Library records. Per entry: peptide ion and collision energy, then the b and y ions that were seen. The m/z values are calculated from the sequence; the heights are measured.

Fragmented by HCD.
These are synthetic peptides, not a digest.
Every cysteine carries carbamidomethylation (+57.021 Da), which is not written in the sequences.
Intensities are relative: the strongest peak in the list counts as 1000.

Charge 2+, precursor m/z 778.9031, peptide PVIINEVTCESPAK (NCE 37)
147.113:248 <y1>
197.128:1000 <b2>
218.150:66 <y2>
310.213:390 <b3>
315.203:311 <y3>
402.235:235 <y4>
423.297:28 <b4>
531.277:43 <y5>
537.340:18 <b5>
666.382:26 <b6>
691.308:110 <y6>
765.451:52 <b7>
792.356:163 <y7>
891.424:104 <y8>
1020.467:72 <y9>
1134.510:153 <y10>
1247.594:90 <y11>
1360.678:52 <y12>

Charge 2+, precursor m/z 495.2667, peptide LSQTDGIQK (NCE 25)
147.113:505 <y1>
201.123:979 <b2>
275.171:116 <y2>
329.182:93 <b3>
395.209:585 <y7^2+>
438.725:297 <y8^2+>
445.277:170 <y4>
560.304:347 <y5>
661.352:1000 <y6>
789.410:763 <y7>
876.442:837 <y8>

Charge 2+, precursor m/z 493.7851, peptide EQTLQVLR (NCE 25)
175.119:192 <y1>
258.108:146 <b2>
258.169:16 <y4^2+>
288.203:340 <y2>
314.711:36 <y5^2+>
359.156:39 <b3>
365.235:77 <y6^2+>
387.271:522 <y3>
429.264:16 <y7^2+>
472.240:5 <b4>
515.330:1000 <y4>
600.299:4 <b5>
628.414:314 <y5>
699.367:4 <b6>
729.462:763 <y6>
812.451:2 <b7>
857.520:6 <y7>

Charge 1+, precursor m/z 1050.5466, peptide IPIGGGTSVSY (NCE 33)
182.081:31 <y1>
211.144:851 <b2>
269.113:242 <y2>
324.228:243 <b3>
381.250:319 <b4>
438.271:229 <b5>
455.214:78 <y4>
495.293:286 <b6>
556.261:37 <y5>
596.340:379 <b7>
613.283:33 <y6>
670.304:64 <y7>
683.372:557 <b8>
727.326:291 <y8>
782.441:564 <b9>
840.410:48 <y9>
869.473:220 <b10>
937.463:1000 <y10>

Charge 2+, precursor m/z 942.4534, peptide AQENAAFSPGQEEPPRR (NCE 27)
175.119:241 <y1>
200.103:44 <b2>
329.146:31 <b3>
514.226:90 <b5>
525.326:1000 <y4>
533.275:77 <y9^2+>
576.791:65 <y10^2+>
585.263:70 <b6>
650.326:84 <y11^2+>
654.368:173 <y5>
685.844:91 <y12^2+>
721.363:169 <y13^2+>
732.331:91 <b7>
778.384:449 <y14^2+>
819.363:102 <b8>
842.906:151 <y15^2+>
1065.544:153 <y9>
1152.576:88 <y10>
1230.539:88 <b12>
1299.644:52 <y11>
1359.581:398 <b13>
1709.788:148 <b16>

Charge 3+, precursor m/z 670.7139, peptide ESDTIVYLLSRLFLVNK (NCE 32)
147.113:108 <y1>
217.082:104 <b2>
261.156:394 <y2>
332.109:22 <b3>
360.224:129 <y3>
433.157:46 <b4>
445.285:5 <y7^2+>
473.308:79 <y4>
488.801:59 <y8^2+>
545.343:108 <y9^2+>
546.241:9 <b5>
601.885:189 <y10^2+>
620.377:41 <y5>
645.309:3 <b6>
683.416:636 <y11^2+>
732.951:1000 <y12^2+>
733.461:928 <y6>
789.492:233 <y13^2+>
840.016:82 <y14^2+>
889.562:22 <y7>
897.530:94 <y15^2+>
941.046:49 <y16^2+>
976.594:58 <y8>
1089.678:70 <y9>
1202.762:48 <y10>
1365.825:37 <y11>
1464.894:13 <y12>